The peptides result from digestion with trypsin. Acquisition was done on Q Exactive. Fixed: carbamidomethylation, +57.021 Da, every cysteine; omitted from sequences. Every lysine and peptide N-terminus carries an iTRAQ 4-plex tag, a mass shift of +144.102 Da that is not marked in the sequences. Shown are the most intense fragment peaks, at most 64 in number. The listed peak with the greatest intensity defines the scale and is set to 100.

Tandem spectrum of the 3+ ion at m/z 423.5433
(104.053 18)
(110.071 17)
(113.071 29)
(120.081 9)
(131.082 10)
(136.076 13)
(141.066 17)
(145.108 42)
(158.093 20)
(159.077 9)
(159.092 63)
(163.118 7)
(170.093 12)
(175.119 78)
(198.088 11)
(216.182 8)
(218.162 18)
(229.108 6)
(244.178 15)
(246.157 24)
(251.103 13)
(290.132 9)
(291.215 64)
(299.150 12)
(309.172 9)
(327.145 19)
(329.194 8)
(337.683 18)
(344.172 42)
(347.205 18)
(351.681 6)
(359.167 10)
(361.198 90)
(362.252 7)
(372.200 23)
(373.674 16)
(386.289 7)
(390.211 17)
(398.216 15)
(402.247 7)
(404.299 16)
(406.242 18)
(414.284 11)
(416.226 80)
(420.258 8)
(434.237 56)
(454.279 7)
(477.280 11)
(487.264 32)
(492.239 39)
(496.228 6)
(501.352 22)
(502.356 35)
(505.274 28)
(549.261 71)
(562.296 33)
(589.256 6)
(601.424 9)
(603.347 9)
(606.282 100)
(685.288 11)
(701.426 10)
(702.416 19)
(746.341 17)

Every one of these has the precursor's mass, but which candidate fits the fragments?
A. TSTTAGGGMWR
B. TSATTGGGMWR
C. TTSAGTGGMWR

C (TTSAGTGGMWR).

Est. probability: 99%
Fragment matches: {"606.282": "y5", "361.198": "y2", "416.226": "b3-H2O", "175.119": "y1", "549.261": "y4", "159.092": "immonium W", "434.237": "b3", "145.108": "whole tag", "344.172": "y2-NH3", "492.239": "y3", "562.296": "b5", "487.264": "b4-H2O", "505.274": "b4", "246.157": "b1", "158.093": "y1-NH3", "104.053": "immonium M", "218.162": "a1", "347.205": "b2", "406.242": "a3", "746.341": "y7-H2O", "141.066": "internal-SA-H2O", "373.674": "y7-H2O^2", "477.280": "a4", "131.082": "internal-SA-CO", "159.077": "internal-SA", "329.194": "b2-H2O", "589.256": "y5-NH3"}